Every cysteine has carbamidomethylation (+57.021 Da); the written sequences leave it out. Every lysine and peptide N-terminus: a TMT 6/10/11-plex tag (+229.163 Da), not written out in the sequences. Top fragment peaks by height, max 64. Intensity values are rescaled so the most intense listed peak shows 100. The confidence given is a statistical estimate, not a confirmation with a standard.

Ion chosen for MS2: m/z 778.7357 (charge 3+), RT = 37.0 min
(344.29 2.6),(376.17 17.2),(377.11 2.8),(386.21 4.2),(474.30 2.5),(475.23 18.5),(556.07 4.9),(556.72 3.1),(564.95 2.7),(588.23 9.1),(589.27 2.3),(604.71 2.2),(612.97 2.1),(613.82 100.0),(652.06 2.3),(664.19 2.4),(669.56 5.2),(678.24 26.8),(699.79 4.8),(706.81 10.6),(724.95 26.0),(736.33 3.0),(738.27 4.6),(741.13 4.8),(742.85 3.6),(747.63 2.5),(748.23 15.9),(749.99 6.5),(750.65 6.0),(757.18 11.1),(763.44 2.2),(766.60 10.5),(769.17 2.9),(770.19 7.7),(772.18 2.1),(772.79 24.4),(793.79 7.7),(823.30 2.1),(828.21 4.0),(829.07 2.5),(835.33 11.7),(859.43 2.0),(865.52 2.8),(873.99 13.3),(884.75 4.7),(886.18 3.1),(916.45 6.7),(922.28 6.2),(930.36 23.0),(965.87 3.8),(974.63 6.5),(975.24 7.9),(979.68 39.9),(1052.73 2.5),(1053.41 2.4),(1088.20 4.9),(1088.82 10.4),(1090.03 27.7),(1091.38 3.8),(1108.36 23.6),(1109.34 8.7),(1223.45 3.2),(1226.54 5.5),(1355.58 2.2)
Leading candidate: RPSVCGPQDEGSSCLVK (firm)
PTMs: only the fixed ones; Backbone bonds with an ion: 11 of 16; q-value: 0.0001; Order not fixed by the main ion series: P2-G6, P7-Q8
Peak labels: {"376.17": "y1", "475.23": "y2", "588.23": "y3", "748.23": "y4", "835.33": "y5", "922.28": "y6", "1108.36": "y8", "1223.45": "y9", "724.95": "y11 2+", "386.21": "b1", "1226.54": "b9", "613.82": "b9 2+", "1355.58": "b10", "678.24": "b10 2+", "706.81": "b11 2+", "793.79": "b13 2+", "930.36": "b15 2+", "873.99": "b14 2+ or y14-H2O 2+", "979.68": "b16 2+ or y7", "772.79": "parent-H2O 3+", "377.11": "y1 iso1", "589.27": "y3 iso1", "1109.34": "y8 iso1"}

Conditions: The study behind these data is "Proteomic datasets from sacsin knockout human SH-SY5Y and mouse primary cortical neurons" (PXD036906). Source species: Mus musculus. Proteins were subjected to digestion with trypsin. Fragmentation used: CID. Fragment tolerance: 0.5 m/z.